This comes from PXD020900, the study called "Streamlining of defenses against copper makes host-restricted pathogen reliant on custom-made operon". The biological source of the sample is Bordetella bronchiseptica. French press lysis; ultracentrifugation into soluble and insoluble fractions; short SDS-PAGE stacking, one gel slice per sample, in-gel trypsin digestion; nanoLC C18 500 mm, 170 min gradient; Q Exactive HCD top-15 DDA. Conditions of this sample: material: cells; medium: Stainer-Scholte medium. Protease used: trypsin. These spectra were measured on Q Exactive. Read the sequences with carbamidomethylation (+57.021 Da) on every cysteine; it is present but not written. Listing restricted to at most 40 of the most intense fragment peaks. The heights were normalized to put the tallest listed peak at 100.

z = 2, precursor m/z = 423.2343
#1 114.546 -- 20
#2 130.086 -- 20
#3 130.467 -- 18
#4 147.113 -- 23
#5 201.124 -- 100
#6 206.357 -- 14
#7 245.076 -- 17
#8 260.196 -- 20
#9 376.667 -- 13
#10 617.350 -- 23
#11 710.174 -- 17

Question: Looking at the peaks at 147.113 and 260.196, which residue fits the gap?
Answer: They sit 113.083 apart, and that matches leucine or isoleucine (L/I) (residue mass 113.084).

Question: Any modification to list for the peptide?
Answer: No, none to report.

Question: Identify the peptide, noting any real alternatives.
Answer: DLEDILK
How sure: 0.95

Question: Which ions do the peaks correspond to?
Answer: 130.086 y1-17 | 147.113 y1 | 201.124 a2 | 245.076 int(ED) | 260.196 y2 | 617.350 y5

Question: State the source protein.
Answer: Chaperone protein DnaK (dnaK, Q7WGI4), residues 572 to 578.

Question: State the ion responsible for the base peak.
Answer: The ion at m/z 201.124 is a2, corresponding to the first 2 residues (DL), charge 1+, minus CO.